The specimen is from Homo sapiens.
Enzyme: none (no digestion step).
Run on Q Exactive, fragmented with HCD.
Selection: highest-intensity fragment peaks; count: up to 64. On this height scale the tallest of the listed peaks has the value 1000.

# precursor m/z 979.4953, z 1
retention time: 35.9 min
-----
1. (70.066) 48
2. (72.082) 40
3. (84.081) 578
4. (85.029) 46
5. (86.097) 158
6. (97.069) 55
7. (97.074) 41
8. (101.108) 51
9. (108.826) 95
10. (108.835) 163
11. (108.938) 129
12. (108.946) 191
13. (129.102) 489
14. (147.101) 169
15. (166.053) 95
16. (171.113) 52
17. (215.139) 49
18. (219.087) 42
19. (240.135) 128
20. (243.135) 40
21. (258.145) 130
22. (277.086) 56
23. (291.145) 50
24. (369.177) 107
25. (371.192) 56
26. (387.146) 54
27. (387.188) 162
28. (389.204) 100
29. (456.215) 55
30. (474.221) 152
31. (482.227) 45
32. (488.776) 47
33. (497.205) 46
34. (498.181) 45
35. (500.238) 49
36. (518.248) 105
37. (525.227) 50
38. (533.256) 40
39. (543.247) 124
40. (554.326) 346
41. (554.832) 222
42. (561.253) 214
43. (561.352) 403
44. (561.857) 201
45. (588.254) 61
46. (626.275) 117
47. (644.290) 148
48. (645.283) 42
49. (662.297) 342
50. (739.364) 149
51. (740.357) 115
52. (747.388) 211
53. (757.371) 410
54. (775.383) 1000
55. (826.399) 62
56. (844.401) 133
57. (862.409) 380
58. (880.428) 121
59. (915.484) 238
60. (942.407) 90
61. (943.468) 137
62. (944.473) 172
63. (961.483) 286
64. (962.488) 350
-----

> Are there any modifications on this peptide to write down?
No modifications to list.

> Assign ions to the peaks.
{"72.082": "imm V", "84.081": "imm K-NH3", "86.097": "imm L/I", "101.108": "a1", "258.145": "b2", "387.188": "b3", "389.204": "int(SSTL)", "456.215": "b4-H2O", "474.221": "b4", "533.256": "a5", "543.247": "b5-H2O", "561.253": "b5", "644.290": "b6-H2O", "662.297": "b6", "747.388": "a7", "757.371": "b7-H2O", "775.383": "b7", "844.401": "b8-H2O", "961.483": "parent-H2O"}

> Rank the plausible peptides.
KEESSTLSV
Confidence: secure, 99%

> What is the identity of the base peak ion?
m/z 775.383 is labelled b7, which refers to the first 7 residues (KEESSTL), charge 1+.

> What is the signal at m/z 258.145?
Peak m/z 258.145 -> b2: the first 2 residues (KE), charge 1+.

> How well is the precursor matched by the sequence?
Error +1.1 ppm vs. calculated m/z 979.4942.

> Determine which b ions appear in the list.
b2, b3, b4, b5, b6 and b7.